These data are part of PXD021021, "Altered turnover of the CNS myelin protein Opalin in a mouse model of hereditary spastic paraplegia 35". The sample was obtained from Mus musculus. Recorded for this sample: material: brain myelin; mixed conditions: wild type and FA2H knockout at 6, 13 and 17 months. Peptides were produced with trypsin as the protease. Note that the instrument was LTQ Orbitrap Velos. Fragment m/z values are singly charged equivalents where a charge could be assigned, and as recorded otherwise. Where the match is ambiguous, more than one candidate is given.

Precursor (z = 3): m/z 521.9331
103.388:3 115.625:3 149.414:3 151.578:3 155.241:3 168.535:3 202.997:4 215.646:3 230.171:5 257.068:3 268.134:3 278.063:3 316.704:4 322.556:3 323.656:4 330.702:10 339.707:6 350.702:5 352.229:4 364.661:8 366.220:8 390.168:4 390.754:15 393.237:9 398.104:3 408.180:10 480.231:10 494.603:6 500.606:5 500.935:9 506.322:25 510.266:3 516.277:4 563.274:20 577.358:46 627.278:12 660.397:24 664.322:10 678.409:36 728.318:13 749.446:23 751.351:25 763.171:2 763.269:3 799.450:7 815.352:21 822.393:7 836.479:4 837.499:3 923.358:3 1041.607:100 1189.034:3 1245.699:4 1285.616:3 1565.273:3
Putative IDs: {"[TMT6plex]-YLATASTM[Oxidation]D[Dehydrated]HAR": "85%"}
Modified residues: a TMT 6/10/11-plex tag on the N-terminus, oxidation on M8 and dehydration on D9
Error: +3.9 ppm
Explained intensity: 55%
Cleavages seen: 8 of 11
Neutral mass: 1562.777 Da
Residues the ladder does not order: D9-R12
Assignments:
480.231	y4
627.278	y5
728.318	y6
364.661	y6²⁺
815.352	y7
408.180	y7²⁺
393.237	b1
506.322	b2
577.358	b3
678.409	b4
749.446	b5
836.479	b6
563.274	y5-CH4SO
664.322	y6-CH4SO
751.351	y7-CH4SO
822.393	y8-CH4SO
660.397	b4-H2O
500.606	prec-CH4SO³⁺
230.171	tag ion